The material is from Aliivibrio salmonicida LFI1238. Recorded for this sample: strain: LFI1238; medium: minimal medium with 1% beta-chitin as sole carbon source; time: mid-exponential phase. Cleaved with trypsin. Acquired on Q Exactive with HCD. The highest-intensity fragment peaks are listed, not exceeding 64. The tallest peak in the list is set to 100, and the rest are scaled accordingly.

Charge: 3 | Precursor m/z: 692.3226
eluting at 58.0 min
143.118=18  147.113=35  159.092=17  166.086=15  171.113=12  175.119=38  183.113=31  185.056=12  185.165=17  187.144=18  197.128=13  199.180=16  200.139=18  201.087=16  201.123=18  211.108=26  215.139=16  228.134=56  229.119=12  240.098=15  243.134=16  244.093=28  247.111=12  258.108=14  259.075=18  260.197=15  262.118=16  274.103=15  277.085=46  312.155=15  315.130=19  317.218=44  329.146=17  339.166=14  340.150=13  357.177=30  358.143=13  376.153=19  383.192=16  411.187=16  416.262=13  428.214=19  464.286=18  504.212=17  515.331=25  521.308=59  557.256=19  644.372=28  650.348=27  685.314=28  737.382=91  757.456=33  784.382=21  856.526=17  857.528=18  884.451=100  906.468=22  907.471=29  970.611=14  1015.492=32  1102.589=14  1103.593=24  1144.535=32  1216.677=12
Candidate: LNEAEQVM[Oxidation]EMFSEGFGLK
How sure: high, 99%
PTMs: oxidation on M8
Chemical formula: C90H139N21O31S2
Intensity explained: 64%
Bonds covered: 16 of 17
Source protein: GMP synthase [glutamine-hydrolyzing] (guaA, B6EGZ6)
Location: 259-276
Precursor neutral mass: 2073.946 Da
Stretches of unproven order: L1-N2
Marked peaks:
147.113	y1
200.139	a2
201.087	internal EA
211.108	b2-NH3
228.134	b2
240.098	internal EQ-H2O
244.093	internal NE
247.111	internal VM[Oxidation]
258.108	internal EQ
259.075	internal M[Oxidation]E-H2O
260.197	y2
262.118	internal GFG
274.103	internal SEG
277.085	internal M[Oxidation]E
315.130	internal NEA
317.218	y3
329.146	internal AEQ
339.166	b3-H2O
340.150	b3-NH3
357.177	b3
358.143	internal VM[Oxidation]E-H2O
376.153	internal VM[Oxidation]E
411.187	b4-NH3
428.214	b4
464.286	y4
504.212	internal EQVM[Oxidation]
521.308	y5
557.256	b5
650.348	y6
685.314	b6
737.382	y7
784.382	b7
884.451	y8
1015.492	y9
1144.535	y10
Further peaks fit a co-eluting peptide: AVGLAHEDLPVLVLEVIQR (3+, m/z 691.07): b2 171.113, y1 175.119, y3 416.262, y4 515.331, y5 644.372, y6 757.456, y7 856.526, b9 906.468, b11 1102.589